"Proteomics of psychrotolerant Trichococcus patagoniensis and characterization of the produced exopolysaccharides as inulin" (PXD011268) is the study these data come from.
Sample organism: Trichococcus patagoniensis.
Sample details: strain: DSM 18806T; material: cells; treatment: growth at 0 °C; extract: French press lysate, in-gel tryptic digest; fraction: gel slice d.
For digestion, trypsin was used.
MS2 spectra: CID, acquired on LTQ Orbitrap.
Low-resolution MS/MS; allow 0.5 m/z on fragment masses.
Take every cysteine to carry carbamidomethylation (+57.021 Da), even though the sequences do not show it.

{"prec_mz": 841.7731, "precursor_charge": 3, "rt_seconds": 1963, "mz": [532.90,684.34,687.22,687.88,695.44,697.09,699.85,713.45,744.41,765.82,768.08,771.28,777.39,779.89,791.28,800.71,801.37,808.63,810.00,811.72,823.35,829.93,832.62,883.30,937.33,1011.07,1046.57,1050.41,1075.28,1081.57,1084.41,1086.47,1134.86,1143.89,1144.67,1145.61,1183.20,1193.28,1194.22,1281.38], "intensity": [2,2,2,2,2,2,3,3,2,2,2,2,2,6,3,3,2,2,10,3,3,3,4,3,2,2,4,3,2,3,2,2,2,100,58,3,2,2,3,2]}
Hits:
1. HVPVYIQEDMVGHKLGEFAPTR (90%)
PTMs: none | Formula: C114H175N31O32S | Calculated mass: 2522.2740 Da | Bond coverage: 2 of 21 | Source protein: Small ribosomal subunit protein uS19 (rpsS, A0A2T5IP91) | Residues: 57-78 | Protein's organism: Trichococcus patagoniensis | Measured neutral mass: 2522.297 Da | Order not shown by the fragments: H1-V2, P3-D9, M10-R22
Identified fragments:
mz,ion
1143.89,y20(2+)
1081.57,b9